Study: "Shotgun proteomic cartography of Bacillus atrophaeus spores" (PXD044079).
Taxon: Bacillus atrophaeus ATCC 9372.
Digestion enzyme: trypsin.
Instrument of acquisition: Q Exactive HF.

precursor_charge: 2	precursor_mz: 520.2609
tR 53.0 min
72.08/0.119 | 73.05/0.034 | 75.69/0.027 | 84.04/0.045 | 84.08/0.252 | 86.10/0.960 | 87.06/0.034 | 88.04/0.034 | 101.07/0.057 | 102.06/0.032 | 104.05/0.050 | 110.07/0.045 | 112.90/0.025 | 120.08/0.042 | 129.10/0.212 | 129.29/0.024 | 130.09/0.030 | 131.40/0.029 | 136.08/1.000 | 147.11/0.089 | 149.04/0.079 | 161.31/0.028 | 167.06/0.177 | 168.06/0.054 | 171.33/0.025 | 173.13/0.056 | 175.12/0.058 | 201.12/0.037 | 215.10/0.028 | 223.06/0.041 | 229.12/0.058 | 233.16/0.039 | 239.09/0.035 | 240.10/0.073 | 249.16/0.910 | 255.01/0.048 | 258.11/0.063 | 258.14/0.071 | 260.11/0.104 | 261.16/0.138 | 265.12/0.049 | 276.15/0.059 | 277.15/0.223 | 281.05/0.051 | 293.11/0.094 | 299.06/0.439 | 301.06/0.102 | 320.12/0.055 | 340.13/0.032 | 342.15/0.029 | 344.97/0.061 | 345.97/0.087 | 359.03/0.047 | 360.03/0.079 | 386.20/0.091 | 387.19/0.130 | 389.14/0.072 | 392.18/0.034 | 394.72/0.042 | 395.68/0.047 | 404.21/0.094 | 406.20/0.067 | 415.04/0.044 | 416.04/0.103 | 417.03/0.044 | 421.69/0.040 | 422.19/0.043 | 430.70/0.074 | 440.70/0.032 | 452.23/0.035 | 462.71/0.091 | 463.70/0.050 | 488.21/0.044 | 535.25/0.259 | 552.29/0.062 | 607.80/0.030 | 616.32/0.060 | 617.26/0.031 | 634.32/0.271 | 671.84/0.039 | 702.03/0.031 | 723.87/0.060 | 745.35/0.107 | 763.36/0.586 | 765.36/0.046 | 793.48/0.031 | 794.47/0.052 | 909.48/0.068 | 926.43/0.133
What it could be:
* LYEVMQEK (0.99)
Mods: none
Chemical formula: C46H74N10O15S
Matched intensity: 65%
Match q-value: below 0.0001
Source protein: ABC efflux transporter ATP-binding protein (BATR1942_04980, A0ABN3Z7D6)
Protein positions: 92-99
Species: Bacillus atrophaeus
Observed mass: 1038.507 Da
Residues the ladder does not order: none
Annotation:
- imm V, 72.08
- imm E-H2O, 84.04
- imm K-NH3, 84.08
- imm L/I, 86.10
- imm Q, 101.07
- imm E, 102.06
- imm M, 104.05
- y1-H2O, 129.10
- y1-NH3, 130.09
- imm Y, 136.08
- y1, 147.11
- int EV-CO, 201.12
- int EV, 229.12
- int QE-H2O, 240.10
- a2, 249.16
- int QE, 258.11
- y2-H2O, 258.14
- int MQ, 260.11
- int YE-CO, 265.12
- y2, 276.15
- b2, 277.15
- int YE, 293.11
- y3-H2O, 386.20
- y3-NH3, 387.19
- int YEV, 392.18
- y3, 404.21
- b3, 406.20
- y4, 535.25
- y5, 634.32
- y6-H2O, 745.35
- y6, 763.36
- y7, 926.43